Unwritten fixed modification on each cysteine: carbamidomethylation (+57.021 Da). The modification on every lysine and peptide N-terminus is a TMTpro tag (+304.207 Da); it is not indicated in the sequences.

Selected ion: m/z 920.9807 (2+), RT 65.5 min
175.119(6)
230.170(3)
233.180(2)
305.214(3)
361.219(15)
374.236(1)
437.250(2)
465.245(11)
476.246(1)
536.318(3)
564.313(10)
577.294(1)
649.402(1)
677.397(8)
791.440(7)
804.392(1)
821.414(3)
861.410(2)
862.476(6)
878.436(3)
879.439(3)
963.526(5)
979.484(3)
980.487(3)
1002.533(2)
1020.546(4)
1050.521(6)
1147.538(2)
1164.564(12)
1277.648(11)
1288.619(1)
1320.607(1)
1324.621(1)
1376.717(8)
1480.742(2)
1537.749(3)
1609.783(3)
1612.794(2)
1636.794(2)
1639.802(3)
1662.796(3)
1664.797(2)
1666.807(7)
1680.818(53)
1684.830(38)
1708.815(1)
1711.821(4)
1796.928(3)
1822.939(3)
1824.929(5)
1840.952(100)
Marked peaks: y1 (175.119), y3 (361.219), y4 (476.246), y5 (577.294), y7 (821.414), y8 (878.436), y9 (979.484), y10 (1050.521), y11 (1164.564), y12 (1277.648), y13 (1376.717), b1 (465.245), b2 (564.313), b3 (677.397), b4 (791.440), b5 (862.476), b6 (963.526), b7 (1020.546), b11 (1480.742), y7-NH3 (804.392), y8-NH3 (861.410), y11-NH3 (1147.538), b7-H2O (1002.533), a1 (437.250), a2 (536.318), a3 (649.402), p (1840.952), cleaved tag (305.214), y8 iso1 (879.439), y9 iso1 (980.487)
Top candidate: CVINATGPFTDSVR (99%)
Mods: only the fixed ones; Elemental formula: C73[13C]7H130N20[15N]2O25S; Calculated monoisotopic mass: 1839.9474 Da; Error: -0.3 ppm; Bond coverage: 11 of 13; Protein match: Glycerol-3-phosphate dehydrogenase, mitochondrial (Gpd2, P35571); Residues: 285-298; Species: Rattus norvegicus; Neutral mass: 1839.947 Da; Order taken from the database: P8-F9, S12-V13

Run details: In terms of species, the sample is from Rattus norvegicus. Sample details: material: hippocampus; time: aged (70 weeks old at start); tmt mix: ethanol gavage and water gavage rats; fraction: 17. Enzyme used for proteolysis: trypsin. Instrument used: Q Exactive HF.